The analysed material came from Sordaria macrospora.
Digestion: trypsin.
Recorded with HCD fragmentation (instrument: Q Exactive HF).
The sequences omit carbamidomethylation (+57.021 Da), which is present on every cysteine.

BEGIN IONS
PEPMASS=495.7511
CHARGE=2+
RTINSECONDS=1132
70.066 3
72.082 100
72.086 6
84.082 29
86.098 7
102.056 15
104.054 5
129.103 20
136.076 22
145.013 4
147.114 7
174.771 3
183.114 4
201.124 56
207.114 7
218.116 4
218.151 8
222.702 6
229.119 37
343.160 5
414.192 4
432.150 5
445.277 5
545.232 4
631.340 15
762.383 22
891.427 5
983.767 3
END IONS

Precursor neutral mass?
Neutral mass: 989.488 Da; formula: (m/z − 1.00728) × 2.

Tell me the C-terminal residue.
K = lysine.

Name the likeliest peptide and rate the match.
VEMADNLAK - 0.99

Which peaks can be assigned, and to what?
y1+ = 147.114, y2+ = 218.151, y4+ = 445.277, y6+ = 631.340, y7+ = 762.383, y8+ = 891.427, b2+ = 229.119, y1-H2O+ = 129.103, a2+ = 201.124, internal DNL = 343.160, immonium V = 72.082, immonium K-NH3 = 84.082, immonium L/I = 86.098, immonium E = 102.056, immonium M = 104.054

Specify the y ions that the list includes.
y1, y2, y4, y6, y7 and y8.